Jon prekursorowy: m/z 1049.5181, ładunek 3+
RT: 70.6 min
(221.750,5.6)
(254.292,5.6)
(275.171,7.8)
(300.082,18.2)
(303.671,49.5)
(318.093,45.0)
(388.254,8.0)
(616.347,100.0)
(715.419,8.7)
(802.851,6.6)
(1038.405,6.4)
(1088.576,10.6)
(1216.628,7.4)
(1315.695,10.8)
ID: DSDIKSYNDIAGHSTQVVQGNTTVPMLQK, 90%
Modified residues: none | Molecular formula: C133H216N38O48S | Calculated monoisotopic mass: 3145.5350 Da | Error: -0.8 ppm | Intensity explained: 77% | Bond coverage: 9 of 28 | Protein match: Amino acid ABC transporter substrate-binding protein (IGS65_008915, A0AAX1K2E1) | Protein positions: 125-153 | Measured neutral mass: 3145.532 Da
Labelled peaks:
| m/z | ion |
|---|---|
| 275.171 | y(2) |
| 300.082 | b(3)-H2O |
| 318.093 | b(3) |
| 388.254 | y(3) |
| 616.347 | y(5) |
| 715.419 | y(6) |
| 802.851 | b(15)^2+ |
| 1088.576 | y(10) |
| 1216.628 | y(11) |
| 1315.695 | y(12) |

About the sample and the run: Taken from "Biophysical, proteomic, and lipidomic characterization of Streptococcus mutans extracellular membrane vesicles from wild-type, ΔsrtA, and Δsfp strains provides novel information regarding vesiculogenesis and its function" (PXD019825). Taxonomy: Streptococcus mutans serotype C. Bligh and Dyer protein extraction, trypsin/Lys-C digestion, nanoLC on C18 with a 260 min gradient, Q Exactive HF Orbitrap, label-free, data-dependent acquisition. Recorded for this sample: material: cytoplasmic membrane; medium: Terleckyj defined medium; genotype: wild type. Proteolytic enzyme: trypsin. Acquisition was done on Q Exactive HF.